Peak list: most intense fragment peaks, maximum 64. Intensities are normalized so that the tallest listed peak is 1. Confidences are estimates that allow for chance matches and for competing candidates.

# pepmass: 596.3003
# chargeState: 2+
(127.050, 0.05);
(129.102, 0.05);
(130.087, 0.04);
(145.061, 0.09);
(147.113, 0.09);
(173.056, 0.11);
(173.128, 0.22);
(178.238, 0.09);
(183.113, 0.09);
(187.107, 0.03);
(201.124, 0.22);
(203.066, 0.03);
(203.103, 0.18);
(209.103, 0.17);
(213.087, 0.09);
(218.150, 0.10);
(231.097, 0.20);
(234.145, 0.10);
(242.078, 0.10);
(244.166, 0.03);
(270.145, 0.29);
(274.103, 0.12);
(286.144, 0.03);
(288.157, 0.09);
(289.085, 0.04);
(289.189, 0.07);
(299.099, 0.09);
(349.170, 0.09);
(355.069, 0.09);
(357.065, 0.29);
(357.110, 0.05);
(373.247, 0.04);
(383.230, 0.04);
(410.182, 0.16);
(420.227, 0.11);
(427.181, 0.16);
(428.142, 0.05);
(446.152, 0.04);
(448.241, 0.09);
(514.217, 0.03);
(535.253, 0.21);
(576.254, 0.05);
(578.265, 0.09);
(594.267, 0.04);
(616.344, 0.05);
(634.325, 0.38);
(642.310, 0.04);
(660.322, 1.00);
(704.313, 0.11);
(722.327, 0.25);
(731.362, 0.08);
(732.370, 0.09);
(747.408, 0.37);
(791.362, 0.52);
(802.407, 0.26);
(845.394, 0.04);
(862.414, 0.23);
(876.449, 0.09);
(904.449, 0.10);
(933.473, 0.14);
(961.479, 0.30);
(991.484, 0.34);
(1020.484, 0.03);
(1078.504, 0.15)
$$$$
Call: LSSLMPDVDSK (99%)
Modified residues: none | Formula: C50H86N12O19S | Calculated mass: 1190.5853 Da | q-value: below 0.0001 | From protein: Centromere protein I-like (LOC113493137, A0A7E5VES4) | Measured neutral mass: 1190.586 Da
Peak labels: 129.102 -> y1-H2O; 130.087 -> y1-NH3; 147.113 -> y1; 173.128 -> a2; 183.113 -> b2-H2O; 201.124 -> b2; 234.145 -> y2; 270.145 -> b3-H2O; 288.157 -> b3; 349.170 -> y3; 383.230 -> b4-H2O; 427.181 -> int PDVD; 448.241 -> y4; 514.217 -> int PDVDS; 642.310 -> y6-H2O; 660.322 -> y6; 791.362 -> y7; 904.449 -> y8; 991.484 -> y9; 1078.504 -> y10

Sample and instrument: The study's record names Spodoptera frugiperda and Trichoplusia ni. Recorded for this sample: strain: High Five; material: cells; extract: tryptic peptides, high pH reversed-phase prefractionated; method: MaxQuant Andromeda peak list, HCD FTMS. The protease here was trypsin. Fragments with a clear isotope pattern were recalculated as singly charged ions.